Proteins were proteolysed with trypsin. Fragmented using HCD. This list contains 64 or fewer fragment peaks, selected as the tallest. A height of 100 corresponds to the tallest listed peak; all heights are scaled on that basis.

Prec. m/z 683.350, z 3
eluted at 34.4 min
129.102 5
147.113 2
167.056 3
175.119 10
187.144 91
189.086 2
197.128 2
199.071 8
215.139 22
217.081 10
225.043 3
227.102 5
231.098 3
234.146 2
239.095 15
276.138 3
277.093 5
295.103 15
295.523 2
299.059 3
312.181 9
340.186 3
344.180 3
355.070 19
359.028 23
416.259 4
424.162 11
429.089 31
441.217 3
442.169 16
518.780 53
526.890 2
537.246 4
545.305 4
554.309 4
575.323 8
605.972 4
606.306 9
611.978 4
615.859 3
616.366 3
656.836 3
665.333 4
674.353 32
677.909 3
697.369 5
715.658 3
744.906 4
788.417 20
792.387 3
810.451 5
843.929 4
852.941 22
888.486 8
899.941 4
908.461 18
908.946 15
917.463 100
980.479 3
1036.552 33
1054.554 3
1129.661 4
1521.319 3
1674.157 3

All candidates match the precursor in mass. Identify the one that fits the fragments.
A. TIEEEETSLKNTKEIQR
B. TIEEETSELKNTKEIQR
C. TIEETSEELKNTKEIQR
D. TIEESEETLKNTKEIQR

Option D, TIEESEETLKNTKEIQR. Compare the matched b and y ions: 10 for A, 10 for B, 10 for C and 12 for D.

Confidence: strong, 90%
Peak annotations:
mz,ion
175.119,y1+
187.144,a2+
197.128,b2-H2O+
215.139,b2+
231.098,int ET
344.180,b3+
416.259,y3+
545.305,y4+
611.978,y15+++
615.859,y10++
616.366,y10++ isotope
744.906,y12++
788.417,y13++
843.929,y14-H2O++
852.941,y14++
888.486,y7+
908.461,y15-H2O++
908.946,y15-NH3++
917.463,y15++
1129.661,y9+
Likely co-fragmented peptide: ESLPEIQKEHR/2 at m/z 683.36, with b2+ 217.081, y3+ 441.217, y5+ 697.369, y6+ 810.451, y8+ 1036.552